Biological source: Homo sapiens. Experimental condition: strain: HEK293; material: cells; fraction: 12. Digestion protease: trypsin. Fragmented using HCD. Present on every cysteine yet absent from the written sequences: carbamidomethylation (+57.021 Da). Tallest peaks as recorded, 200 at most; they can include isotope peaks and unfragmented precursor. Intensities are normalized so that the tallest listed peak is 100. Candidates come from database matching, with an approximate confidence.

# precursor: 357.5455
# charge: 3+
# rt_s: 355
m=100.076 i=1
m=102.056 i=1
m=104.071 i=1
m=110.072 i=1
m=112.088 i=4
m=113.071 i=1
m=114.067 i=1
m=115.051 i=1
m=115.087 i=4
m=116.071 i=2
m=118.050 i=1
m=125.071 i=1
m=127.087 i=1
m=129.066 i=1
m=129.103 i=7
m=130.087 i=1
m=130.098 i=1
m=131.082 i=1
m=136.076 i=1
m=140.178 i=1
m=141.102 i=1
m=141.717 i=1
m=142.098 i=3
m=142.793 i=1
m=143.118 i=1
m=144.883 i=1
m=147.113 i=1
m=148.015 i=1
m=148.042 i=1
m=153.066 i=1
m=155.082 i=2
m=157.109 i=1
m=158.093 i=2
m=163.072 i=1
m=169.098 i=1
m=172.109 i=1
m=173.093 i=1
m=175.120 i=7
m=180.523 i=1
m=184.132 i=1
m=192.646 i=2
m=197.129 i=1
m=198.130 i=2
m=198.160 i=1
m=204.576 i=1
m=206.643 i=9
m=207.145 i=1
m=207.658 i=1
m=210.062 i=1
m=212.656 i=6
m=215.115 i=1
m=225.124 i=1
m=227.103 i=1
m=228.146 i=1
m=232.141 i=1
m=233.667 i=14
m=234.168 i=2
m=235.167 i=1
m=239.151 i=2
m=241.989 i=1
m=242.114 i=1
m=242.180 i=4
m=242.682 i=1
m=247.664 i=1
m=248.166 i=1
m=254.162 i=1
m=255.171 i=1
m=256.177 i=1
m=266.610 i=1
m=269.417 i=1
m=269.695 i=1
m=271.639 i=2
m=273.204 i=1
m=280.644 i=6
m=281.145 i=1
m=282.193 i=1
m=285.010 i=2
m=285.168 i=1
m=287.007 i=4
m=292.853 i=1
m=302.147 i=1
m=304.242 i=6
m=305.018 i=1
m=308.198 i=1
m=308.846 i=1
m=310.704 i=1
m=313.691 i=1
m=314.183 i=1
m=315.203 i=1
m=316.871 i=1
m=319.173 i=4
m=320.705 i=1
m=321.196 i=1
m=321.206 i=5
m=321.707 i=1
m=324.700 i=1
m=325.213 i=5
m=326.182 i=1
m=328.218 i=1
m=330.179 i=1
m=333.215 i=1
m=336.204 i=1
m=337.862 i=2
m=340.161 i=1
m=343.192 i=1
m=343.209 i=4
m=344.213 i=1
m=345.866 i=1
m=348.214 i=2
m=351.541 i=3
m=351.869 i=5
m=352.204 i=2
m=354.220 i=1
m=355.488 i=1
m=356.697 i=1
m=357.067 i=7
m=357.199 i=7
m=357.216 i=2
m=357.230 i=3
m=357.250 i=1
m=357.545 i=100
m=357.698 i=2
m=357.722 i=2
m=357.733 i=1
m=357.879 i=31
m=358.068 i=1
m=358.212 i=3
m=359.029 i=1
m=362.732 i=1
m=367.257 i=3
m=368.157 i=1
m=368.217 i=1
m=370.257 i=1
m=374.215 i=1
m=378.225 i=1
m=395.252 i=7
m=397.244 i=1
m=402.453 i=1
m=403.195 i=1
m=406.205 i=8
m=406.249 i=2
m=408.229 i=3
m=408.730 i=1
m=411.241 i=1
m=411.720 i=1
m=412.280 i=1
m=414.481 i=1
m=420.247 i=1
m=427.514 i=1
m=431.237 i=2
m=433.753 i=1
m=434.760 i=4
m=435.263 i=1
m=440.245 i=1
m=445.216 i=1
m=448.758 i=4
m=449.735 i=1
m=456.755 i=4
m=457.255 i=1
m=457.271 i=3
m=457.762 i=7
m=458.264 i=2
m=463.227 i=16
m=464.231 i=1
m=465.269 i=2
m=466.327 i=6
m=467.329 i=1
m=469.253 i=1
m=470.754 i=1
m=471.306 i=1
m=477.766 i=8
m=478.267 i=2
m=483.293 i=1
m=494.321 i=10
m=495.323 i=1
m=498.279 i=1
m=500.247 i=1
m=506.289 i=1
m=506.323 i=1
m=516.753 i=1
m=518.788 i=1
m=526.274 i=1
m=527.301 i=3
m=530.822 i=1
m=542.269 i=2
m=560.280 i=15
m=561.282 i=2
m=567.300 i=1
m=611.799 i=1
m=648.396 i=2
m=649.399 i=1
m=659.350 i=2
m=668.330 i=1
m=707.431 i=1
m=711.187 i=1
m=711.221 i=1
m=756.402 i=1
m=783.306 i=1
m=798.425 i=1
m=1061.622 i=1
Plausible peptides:
* VRRVPGSSGR, probability 0.99
Modifications: none
Formula: C43H79N19O13
Explained intensity: 52%
Cleavages seen: 8 of 9
Source protein: Serine/threonine-protein kinase OSR1 (OXSR1, O95747)
Residues the ladder does not order: V1-R2
Peak identities: y1 at 175.120, y2 at 232.141, y3 at 319.173, y4 at 406.205, y5 at 463.227, y6 at 560.280, y6^2+ at 280.644, y7 at 659.350, y7^2+ at 330.179, y8^2+ at 408.229, b2 at 256.177, b3 at 412.280, b3^2+ at 206.643, b6^2+ at 333.215, b8^2+ at 420.247, b9^2+ at 448.758, y1-H2O at 157.109, y1-NH3 at 158.093, y2-NH3 at 215.115, y3-NH3 at 302.147, y5-H2O at 445.216, y6-H2O at 542.269, y6-H2O^2+ at 271.639, y8-NH3 at 798.425, y9-NH3^2+ at 477.766, b2-NH3 at 239.151, b3-NH3 at 395.252, b3-NH3^2+ at 198.130, b4-NH3 at 494.321, b4-NH3^2+ at 247.664, b6-NH3 at 648.396, b6-NH3^2+ at 324.700, b7-NH3^2+ at 368.217, b8-H2O^2+ at 411.241, b9-NH3^2+ at 440.245, precursor-H2O^3+ at 351.541, precursor-NH3^3+ at 351.869, precursor^3+ at 357.545, internal-PG-CO at 127.087, internal-PG at 155.082, internal-VP at 197.129, internal-PGS at 242.114, immonium R-NH3 at 112.088, b3^2+ M+1 at 207.145, b4-NH3^2+ M+1 at 248.166, y6^2+ M+1 at 281.145, precursor-NH3^3+ M+1 at 352.204, y8^2+ M+1 at 408.730, y5 M+1 at 464.231, y9-NH3^2+ M+1 at 478.267, b4-NH3 M+1 at 495.323, y6 M+1 at 561.282, b6-NH3 M+1 at 649.399